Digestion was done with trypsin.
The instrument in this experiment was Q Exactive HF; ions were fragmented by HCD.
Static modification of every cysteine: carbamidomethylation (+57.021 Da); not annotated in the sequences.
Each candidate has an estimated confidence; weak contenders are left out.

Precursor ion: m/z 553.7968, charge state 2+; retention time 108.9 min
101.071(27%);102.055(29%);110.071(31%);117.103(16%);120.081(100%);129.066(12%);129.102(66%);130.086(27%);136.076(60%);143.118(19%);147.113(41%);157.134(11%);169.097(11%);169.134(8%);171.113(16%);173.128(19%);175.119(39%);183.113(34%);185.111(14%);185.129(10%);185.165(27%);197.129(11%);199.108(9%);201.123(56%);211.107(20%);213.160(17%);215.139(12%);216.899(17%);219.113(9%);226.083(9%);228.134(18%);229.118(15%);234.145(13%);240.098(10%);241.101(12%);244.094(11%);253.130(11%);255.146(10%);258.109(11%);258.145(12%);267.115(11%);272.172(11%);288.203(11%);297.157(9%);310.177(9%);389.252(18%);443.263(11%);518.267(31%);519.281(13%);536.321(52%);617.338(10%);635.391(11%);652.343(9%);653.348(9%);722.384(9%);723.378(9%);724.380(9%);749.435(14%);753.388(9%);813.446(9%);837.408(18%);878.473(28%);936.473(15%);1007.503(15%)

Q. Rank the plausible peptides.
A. {"EVENVFTIR": 0.99}

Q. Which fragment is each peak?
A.
- 102.055: a1+
- 120.081: F immonium
- 175.119: y1+
- 201.123: a2+
- 211.107: b2-H2O+
- 229.118: b2+
- 288.203: y2+
- 389.252: y3+
- 536.321: y4+
- 635.391: y5+
- 749.435: y6+
- 878.473: y7+